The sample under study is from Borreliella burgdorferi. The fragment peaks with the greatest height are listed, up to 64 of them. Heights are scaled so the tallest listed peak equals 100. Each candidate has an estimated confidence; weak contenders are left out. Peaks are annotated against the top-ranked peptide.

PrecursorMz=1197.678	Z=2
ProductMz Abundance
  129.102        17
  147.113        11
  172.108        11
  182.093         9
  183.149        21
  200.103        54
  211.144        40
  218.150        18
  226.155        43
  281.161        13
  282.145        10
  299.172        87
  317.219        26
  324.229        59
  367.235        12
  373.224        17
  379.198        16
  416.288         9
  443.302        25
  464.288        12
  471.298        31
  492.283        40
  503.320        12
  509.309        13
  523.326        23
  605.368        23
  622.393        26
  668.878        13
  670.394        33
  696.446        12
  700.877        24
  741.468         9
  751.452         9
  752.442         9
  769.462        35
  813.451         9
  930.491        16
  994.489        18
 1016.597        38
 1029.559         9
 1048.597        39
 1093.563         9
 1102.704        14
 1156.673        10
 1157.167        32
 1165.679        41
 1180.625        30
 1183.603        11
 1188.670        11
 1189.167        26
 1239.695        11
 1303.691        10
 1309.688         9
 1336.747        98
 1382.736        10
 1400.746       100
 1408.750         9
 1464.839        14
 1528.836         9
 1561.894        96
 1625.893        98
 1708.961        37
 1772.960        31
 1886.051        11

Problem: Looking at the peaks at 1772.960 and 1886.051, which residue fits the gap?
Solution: For a gap of 113.091, the match is leucine or isoleucine (L/I), with residue mass 113.084.

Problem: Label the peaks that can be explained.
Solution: y1 +K (147.113) | y2 +A (218.150) | y3 +V (317.219) | y4 +V (416.288) | y5 +S (503.320) | y10 (994.489) | y11 +V (1093.563) | y13 +PI (1303.691) | y14 +P (1400.746) | y14++ (700.877) | y15 +K (1528.836) | y16 +P (1625.893) | y16++ (813.451) | y17 +F (1772.960) | y18 +L (1886.051) | y20++ +PL (1048.597) | b2 +QA (200.103) | b3 +V (299.172) | b5 +PL (509.309) | b6 +L (622.393) | b7 +F (769.462) | y1-H2O (129.102) | y10-CH4SO (930.491) | y11-CH4SO (1029.559) | y13-CH4SO (1239.695) | y14-CH4SO (1336.747) | y14-H2O (1382.736) | y14-CH4SO++ (668.878) | y15-CH4SO (1464.839) | y16-CH4SO (1561.894) | y17-CH4SO (1708.961) | y20-CH4SO++ (1016.597) | b2-H2O (182.093) | b3-H2O (281.161) | b3-NH3 (282.145) | b4-NH3 (379.198) | b5-NH3 (492.283) | b6-NH3 (605.368) | b7-H2O (751.452) | b7-NH3 (752.442) | a2 (172.108) | a7 (741.468) | precursor-CH4SO++ (1165.679) | precursor-NH3++ (1189.167) | int. PL-CO (183.149) | int. PL (211.144) | int. PK (226.155) | int. PLL (324.229) | int. PIVG (367.235) | int. FPK (373.224) | int. PPIVG (464.288) | int. PLLF (471.298) | int. PLLFPK (696.446)

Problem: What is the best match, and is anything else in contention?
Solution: QAVPLLFPKPPIVGTGM(ox)ESVVAK
Probability correct: 0.99

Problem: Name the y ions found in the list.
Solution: y1, y2, y3, y4, y5, y10, y11, y13, y14, y15, y16, y17, y18 and y20.

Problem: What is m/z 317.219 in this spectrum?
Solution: The peak at m/z 317.219 is assigned to y3, which represents the last 3 residues (VAK), charge 1+.

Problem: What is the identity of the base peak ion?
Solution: m/z 1400.746 = y14; the last 14 residues (PPIVGTGMESVVAK), charge 1+.

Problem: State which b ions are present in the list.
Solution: b2, b3, b5, b6 and b7.